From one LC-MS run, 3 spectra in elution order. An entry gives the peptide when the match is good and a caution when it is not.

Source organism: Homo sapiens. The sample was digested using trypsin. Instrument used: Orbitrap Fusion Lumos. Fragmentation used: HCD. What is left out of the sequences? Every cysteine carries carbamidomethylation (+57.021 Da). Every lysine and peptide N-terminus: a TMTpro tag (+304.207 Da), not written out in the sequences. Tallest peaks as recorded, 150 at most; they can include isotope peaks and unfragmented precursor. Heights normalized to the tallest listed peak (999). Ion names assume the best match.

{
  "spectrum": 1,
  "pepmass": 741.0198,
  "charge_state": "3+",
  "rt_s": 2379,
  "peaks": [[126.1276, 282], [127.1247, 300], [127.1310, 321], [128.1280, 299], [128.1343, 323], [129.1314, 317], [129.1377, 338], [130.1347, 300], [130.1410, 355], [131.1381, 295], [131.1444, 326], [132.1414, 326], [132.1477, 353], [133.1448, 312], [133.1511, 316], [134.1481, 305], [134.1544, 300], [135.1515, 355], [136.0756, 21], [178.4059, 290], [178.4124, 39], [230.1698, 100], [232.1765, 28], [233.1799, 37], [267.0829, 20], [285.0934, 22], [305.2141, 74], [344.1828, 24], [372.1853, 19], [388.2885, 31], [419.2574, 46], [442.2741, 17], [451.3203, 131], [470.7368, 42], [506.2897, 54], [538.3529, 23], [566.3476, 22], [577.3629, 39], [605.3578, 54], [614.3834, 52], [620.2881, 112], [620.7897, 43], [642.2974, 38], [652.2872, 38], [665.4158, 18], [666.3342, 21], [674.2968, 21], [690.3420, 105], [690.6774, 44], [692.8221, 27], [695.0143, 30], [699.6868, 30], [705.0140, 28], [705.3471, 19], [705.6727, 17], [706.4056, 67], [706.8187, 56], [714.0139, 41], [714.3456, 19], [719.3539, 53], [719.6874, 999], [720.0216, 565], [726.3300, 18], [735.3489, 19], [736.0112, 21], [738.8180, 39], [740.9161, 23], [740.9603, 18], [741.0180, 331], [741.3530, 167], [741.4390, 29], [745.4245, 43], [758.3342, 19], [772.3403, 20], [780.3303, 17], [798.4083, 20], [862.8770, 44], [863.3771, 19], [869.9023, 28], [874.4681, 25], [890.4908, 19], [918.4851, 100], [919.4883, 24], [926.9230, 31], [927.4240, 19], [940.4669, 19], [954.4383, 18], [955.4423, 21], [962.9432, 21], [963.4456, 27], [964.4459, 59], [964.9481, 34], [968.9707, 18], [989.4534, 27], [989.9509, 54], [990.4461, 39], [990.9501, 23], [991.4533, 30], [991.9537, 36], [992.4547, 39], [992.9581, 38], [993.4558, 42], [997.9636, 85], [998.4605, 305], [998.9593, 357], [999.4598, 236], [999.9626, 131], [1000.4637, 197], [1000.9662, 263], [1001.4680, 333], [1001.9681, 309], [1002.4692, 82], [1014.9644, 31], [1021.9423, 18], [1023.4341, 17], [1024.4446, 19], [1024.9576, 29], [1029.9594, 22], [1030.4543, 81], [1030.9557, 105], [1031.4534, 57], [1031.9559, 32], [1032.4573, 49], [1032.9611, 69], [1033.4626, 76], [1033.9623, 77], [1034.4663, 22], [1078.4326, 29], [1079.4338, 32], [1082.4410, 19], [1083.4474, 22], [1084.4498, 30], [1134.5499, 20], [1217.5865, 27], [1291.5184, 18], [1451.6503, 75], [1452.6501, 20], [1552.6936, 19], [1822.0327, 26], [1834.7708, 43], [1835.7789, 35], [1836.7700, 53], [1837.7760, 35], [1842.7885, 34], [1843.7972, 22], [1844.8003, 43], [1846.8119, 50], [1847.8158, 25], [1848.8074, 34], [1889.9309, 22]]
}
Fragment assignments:
y1: 451.32
y2: 614.38
y3: 745.42
y4: 874.47
y6: 1134.55
y9 2+: 758.33
b1: 419.26
b2: 506.29
b3: 605.36
b4: 706.41
b6: 940.47
y7-CH4SO: 1217.59
y9-CH4SO: 1451.65
y9-CH4SO 2+: 726.33
y10-CH4SO: 1552.69
a3: 577.36
p-CH4SO 3+: 719.69
p 3+: 741.02
immonium Y: 136.08
tag ion: 305.21
tag reporter: 126.13
tag reporter: 127.12
tag reporter: 127.13
tag reporter: 128.13
tag reporter: 128.13
tag reporter: 129.13
tag reporter: 129.14
tag reporter: 130.13
tag reporter: 130.14
tag reporter: 131.14
tag reporter: 131.14
tag reporter: 132.14
tag reporter: 132.15
tag reporter: 133.14
tag reporter: 133.15
tag reporter: 134.15
tag reporter: 134.15
tag reporter: 135.15
p-CH4SO 3+ M+1: 720.02
p 3+ M+1: 741.35
y9-CH4SO M+1: 1452.65
Peptide matches:
1. NSVTPDM[Oxidation]MEEMYK, carrying a sodium ion in place of a proton (+21.982 Da) at an undetermined site - 35%
2. another sequence or form - 65%

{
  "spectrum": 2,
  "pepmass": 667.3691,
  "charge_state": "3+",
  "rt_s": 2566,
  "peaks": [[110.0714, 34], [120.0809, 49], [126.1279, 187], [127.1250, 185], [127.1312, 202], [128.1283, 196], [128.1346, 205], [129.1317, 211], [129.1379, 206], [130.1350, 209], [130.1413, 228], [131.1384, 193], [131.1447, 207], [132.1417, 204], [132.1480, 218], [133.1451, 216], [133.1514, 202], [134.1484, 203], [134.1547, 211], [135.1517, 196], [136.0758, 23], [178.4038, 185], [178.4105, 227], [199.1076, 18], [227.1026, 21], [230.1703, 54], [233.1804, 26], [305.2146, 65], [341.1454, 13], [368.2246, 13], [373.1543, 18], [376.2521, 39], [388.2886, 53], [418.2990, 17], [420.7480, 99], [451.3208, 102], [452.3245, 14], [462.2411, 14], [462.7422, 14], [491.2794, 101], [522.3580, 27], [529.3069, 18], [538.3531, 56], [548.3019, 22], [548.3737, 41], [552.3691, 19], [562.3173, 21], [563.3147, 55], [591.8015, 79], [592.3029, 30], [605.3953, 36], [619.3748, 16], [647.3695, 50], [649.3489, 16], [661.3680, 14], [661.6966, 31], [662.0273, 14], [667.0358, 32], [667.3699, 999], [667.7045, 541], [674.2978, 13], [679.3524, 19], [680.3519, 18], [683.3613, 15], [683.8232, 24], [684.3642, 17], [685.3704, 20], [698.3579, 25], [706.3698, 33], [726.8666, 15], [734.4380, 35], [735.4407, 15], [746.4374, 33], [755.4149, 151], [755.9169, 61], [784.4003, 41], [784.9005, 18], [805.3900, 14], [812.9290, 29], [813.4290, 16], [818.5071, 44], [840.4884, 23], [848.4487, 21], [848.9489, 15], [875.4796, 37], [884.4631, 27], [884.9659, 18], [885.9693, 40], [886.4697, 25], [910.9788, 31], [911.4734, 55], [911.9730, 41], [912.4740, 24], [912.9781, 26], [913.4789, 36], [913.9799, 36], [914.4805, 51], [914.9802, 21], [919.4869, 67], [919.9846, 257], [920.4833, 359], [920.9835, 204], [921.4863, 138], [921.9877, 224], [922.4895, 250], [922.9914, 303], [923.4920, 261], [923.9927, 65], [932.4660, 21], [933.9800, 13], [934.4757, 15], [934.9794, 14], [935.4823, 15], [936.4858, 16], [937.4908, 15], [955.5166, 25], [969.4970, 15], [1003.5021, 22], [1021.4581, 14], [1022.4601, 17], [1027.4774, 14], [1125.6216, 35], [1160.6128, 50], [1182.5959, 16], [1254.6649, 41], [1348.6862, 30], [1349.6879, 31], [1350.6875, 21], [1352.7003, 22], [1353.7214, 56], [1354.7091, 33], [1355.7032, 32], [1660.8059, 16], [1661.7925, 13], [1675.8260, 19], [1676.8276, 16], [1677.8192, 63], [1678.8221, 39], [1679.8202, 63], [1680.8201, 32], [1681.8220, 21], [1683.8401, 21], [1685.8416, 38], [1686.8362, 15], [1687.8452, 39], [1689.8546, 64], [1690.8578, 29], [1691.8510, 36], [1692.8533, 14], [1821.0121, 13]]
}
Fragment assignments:
y1: 451.32
y2: 548.37
y3: 605.40
y5: 818.51
y6: 955.52
y8: 1125.62
y8 2+: 563.31
y9: 1254.66
y10: 1353.72
y12 2+: 755.41
y13 2+: 812.93
b1: 376.25
b2: 491.28
b3: 548.30
b4: 647.37
b5: 746.44
b6: 875.48
b9: 1182.60
a4: 619.37
p-H2O 3+: 661.37
p-NH3 3+: 661.70
p 3+: 667.37
tag ion: 305.21
tag reporter: 126.13
tag reporter: 127.13
tag reporter: 127.13
tag reporter: 128.13
tag reporter: 128.13
tag reporter: 129.13
tag reporter: 129.14
tag reporter: 130.14
tag reporter: 130.14
tag reporter: 131.14
tag reporter: 131.14
tag reporter: 132.14
tag reporter: 132.15
tag reporter: 133.15
tag reporter: 133.15
tag reporter: 134.15
tag reporter: 134.15
tag reporter: 135.15
y1 M+1: 452.32
p-NH3 3+ M+1: 662.03
p 3+ M+1: 667.70
y12 2+ M+1: 755.92
y13 2+ M+1: 813.43
Peptide matches:
1. ADGVVEGIDVNGPK and a sodium ion in place of a proton (+21.982 Da), position not fixed by the fragments - 90%

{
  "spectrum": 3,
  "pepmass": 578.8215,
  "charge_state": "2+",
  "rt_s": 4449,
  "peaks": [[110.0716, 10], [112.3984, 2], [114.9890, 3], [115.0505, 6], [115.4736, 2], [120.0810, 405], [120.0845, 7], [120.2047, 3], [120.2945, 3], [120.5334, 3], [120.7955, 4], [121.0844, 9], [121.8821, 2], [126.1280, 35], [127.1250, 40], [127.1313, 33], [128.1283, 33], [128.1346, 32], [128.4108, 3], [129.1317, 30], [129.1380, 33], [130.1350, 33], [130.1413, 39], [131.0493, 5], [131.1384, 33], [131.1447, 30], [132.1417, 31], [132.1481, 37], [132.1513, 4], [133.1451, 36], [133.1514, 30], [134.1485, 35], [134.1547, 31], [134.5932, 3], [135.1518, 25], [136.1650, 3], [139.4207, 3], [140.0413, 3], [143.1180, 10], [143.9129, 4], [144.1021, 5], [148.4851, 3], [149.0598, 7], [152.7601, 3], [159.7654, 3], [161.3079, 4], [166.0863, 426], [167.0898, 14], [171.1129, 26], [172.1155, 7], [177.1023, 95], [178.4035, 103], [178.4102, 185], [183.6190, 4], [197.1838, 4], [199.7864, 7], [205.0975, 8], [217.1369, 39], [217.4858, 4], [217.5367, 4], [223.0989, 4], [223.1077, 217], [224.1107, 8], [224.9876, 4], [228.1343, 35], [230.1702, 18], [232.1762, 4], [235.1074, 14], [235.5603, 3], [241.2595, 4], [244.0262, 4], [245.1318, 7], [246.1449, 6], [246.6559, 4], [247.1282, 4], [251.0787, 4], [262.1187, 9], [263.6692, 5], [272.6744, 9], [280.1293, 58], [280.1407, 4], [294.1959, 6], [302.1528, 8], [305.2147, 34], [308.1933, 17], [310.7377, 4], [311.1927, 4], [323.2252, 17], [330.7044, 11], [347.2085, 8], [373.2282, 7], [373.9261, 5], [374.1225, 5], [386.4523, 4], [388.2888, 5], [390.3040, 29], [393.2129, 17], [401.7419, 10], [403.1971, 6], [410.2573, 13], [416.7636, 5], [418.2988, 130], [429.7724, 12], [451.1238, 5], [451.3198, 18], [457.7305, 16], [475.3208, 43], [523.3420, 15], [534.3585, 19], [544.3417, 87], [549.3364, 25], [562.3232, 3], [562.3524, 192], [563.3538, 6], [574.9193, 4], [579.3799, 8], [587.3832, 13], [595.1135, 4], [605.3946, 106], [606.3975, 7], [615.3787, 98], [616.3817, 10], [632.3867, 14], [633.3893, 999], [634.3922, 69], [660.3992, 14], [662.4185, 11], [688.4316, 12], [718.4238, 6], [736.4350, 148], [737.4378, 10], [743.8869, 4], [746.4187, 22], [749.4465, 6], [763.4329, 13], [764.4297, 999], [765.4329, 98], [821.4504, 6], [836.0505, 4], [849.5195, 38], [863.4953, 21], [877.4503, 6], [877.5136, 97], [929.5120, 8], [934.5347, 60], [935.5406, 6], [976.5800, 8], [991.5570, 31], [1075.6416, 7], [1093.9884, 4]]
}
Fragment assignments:
y1: 166.09
y2: 223.11
y3: 280.13
y4: 393.21
b1: 418.30
b2: 475.32
b3: 562.35
b4: 633.39
b5: 764.43
b6: 877.51
b7: 934.53
b8: 991.56
y2-H2O: 205.10
y3-H2O: 262.12
b3-H2O: 544.34
b4-H2O: 615.38
b5-H2O: 746.42
a1: 390.30
a3: 534.36
a4: 605.39
a5: 736.44
a6: 849.52
internal GG: 115.05
internal IG-CO: 143.12
internal IG: 171.11
internal MI-CO: 217.14
internal IGG: 228.13
internal MI: 245.13
internal MIG: 302.15
immonium F: 120.08
tag ion: 305.21
tag reporter: 126.13
tag reporter: 127.13
tag reporter: 127.13
tag reporter: 128.13
tag reporter: 128.13
tag reporter: 129.13
tag reporter: 129.14
tag reporter: 130.14
tag reporter: 130.14
tag reporter: 131.14
tag reporter: 131.14
tag reporter: 132.14
tag reporter: 132.15
tag reporter: 132.15
tag reporter: 133.15
tag reporter: 133.15
tag reporter: 134.15
tag reporter: 134.15
tag reporter: 135.15
y1 M+1: 167.09
internal IG M+1: 172.12
y2 M+1: 224.11
b3 M+1: 563.35
a4 M+1: 606.40
b4-H2O M+1: 616.38
b4 M+1: 634.39
a5 M+1: 737.44
b5 M+1: 765.43
b7 M+1: 935.54
Peptide matches:
1. LGSAMIGGF - 99%
Bonds covered: 8 of 8
Order not shown by the fragments: none